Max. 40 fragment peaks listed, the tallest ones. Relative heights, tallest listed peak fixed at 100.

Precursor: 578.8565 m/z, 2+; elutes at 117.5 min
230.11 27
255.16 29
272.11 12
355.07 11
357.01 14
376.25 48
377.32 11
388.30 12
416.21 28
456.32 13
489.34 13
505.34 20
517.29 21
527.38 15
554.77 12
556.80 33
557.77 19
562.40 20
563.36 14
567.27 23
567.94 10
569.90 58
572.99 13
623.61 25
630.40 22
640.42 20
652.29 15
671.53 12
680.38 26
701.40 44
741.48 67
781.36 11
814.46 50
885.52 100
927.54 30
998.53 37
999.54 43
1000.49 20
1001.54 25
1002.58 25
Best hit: (tmt)-WTLALAPR [99%]
PTMs: a TMT 6/10/11-plex tag on the N-terminus
Calculated monoisotopic mass: 1155.6967 Da
Explained intensity: 48%
Bonds covered: 6 of 7
From protein: Metal transporter CNNM3 (CNNM3, Q8NE01)
Protein positions: 247-254
Taxon: Homo sapiens
Precursor neutral mass: 1155.698 Da
Order not shown by the fragments: P7-R8
Fragment matches:
272.11: y2+ +PR
456.32: y4+ +LA
527.38: y5+ +A
640.42: y6+ +L
741.48: y7+ +T
416.21: b1+ +(tmt)-W
517.29: b2+ +T
630.40: b3+ +L
701.40: b4+ +A
814.46: b5+ +L
885.52: b6+ +A
255.16: y2-NH3+
388.30: a1+
489.34: a2+
569.90: prec-H2O++

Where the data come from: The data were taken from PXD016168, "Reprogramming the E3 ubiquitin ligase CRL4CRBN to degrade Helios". This one is from Homo sapiens. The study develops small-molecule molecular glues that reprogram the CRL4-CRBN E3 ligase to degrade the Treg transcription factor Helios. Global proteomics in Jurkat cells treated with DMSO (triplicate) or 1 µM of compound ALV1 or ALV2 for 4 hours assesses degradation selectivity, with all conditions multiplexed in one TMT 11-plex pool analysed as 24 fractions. Sample conditions: run type: fraction series; strain: Jurkat; material: cells; health: T-cell acute lymphoblastic leukemia cell line; time: 4 hours; tmt channels: vehicle (DMSO) x3, ALV1 1 µM, ALV2 1 µM; fraction: 6. The digestion used trypsin. Fragmentation was carried out by CID, with Orbitrap Fusion Lumos as the instrument. Low-resolution MS/MS; allow 0.5 m/z on fragment masses.